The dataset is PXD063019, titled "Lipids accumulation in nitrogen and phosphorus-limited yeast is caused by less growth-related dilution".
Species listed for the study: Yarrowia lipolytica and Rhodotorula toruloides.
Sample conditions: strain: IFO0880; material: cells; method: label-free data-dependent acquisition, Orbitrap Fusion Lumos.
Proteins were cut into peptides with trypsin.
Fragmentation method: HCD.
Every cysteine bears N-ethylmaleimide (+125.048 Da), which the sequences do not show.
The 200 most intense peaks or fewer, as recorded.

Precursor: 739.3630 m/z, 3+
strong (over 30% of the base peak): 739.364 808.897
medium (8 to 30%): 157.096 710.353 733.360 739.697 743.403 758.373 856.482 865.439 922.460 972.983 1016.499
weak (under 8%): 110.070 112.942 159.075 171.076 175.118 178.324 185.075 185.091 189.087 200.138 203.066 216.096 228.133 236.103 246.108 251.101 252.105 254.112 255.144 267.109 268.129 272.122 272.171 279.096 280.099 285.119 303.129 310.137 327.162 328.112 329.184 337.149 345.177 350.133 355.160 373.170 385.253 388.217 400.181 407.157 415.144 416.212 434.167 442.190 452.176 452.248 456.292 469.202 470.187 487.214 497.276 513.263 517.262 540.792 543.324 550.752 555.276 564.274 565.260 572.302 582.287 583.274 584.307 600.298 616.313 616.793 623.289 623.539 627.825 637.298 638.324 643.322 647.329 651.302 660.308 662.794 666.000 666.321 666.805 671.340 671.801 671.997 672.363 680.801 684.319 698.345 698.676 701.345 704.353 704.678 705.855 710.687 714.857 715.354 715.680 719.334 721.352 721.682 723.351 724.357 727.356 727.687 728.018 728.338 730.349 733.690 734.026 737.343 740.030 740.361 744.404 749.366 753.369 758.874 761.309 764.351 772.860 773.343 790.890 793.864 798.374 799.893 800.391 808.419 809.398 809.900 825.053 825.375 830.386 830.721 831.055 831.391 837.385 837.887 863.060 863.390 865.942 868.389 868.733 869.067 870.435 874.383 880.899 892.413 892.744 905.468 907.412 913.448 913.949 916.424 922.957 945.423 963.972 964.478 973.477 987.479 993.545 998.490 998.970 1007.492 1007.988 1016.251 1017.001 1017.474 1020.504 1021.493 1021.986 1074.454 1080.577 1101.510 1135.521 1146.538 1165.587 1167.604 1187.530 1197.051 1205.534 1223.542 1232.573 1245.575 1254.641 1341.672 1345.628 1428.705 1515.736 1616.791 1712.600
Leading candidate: SPSTNITSSSSSSHLAESALPR, probability 99%
Formula: C90H150N28O37; Calculated mass: 2215.0717 Da; Precursor mass error: -2.0 ppm; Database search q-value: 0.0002; Source protein: BY PROTMAP: gi|647401296|emb|CDR47433.1| RHTO0S14e03642g1_1 [Rhodosporidium toruloides] (FGENESH: predicted gene_2.649, A0A0K3C7E0); Protein's organism: Rhodotorula toruloides; Residues whose order the peaks leave open: none
Matched peaks: 110.070: imm(H) | 157.096: a2 | 159.075: int. SA | 171.076: int. ST-H2O | 175.118: y1 | 185.091: b2 | 189.087: int. ST | 200.138: int. NI-CO | 216.096: int. TN | 228.133: int. NI | 254.112: b3-H2O | 255.144: y2-NH3 | 272.122: b3 | 272.171: y2 | 285.119: int. STN-H2O | 303.129: int. STN | 329.184: int. TNI | 345.177: a4 | 355.160: b4-H2O | 373.170: b4 | 385.253: y3 | 400.181: int. PSTN | 416.212: int. STNI | 456.292: y4 | 469.202: b5-H2O | 470.187: b5-NH3 | 487.214: b5 | 497.276: y9 2+ | 513.263: int. PSTNI | 540.792: y10 2+ | 543.324: y5 | 572.302: a6 | 582.287: b6-H2O | 583.274: b6-NH3 | 584.307: y11 2+ | 600.298: b6 | 627.825: y12 2+ | 671.340: y13 2+ | 671.801: b14-H2O 2+ | 672.363: y6 | 680.801: b14 2+ | 684.319: b7-NH3 | 701.345: b7 | 705.855: y14-H2O 2+ | 710.353: y21 3+ | 710.687: y21 3+ M+1 | 714.857: y14 2+ | 715.354: y14 2+ M+1 | 728.338: b15-H2O 2+ | 733.360: precursor-H2O 3+ | 733.690: precursor-H2O 3+ M+1 | 734.026: precursor-H2O 3+ M+2 | 737.343: b15 2+ | 739.364: precursor 3+ | 739.697: precursor 3+ M+1 | 740.030: precursor 3+ M+2 | 740.361: precursor 3+ M+3 | 743.403: y7 | 744.404: y7 M+1 | 749.366: y15-H2O 2+ | 758.373: y15 2+ | 758.874: y15 2+ M+1 | 764.351: b16-NH3 2+ | 772.860: b16 2+ | 799.893: y16-H2O 2+ | 800.391: y16-H2O 2+ M+1 | 808.897: y16 2+ | 809.398: y16 2+ M+1 | 809.900: y16 2+ M+2 | 837.385: b17 2+ | 837.887: b17 2+ M+1 | 856.482: y8 | 865.439: y17 2+ | 865.942: y17 2+ M+1 | 880.899: b18 2+ | 907.412: b19-H2O 2+ | 913.448: y18-H2O 2+ | 913.949: y18-NH3 2+ | 916.424: b19 2+ | 922.460: y18 2+ | 922.957: y18 2+ M+1 | 945.423: b10-NH3 | 972.983: y19 2+ | 973.477: y19 2+ M+1 | 993.545: y9 | 1007.492: y20-H2O 2+ | 1007.988: y20-H2O 2+ M+1 | 1016.499: y20 2+ | 1017.001: y20 2+ M+1 | 1021.493: b21 2+ | 1021.986: b21 2+ M+1 | 1080.577: y10 | 1167.604: y11 | 1205.534: b13-H2O | 1223.542: b13 | 1254.641: y12 | 1341.672: y13 | 1428.705: y14 | 1515.736: y15 | 1616.791: y16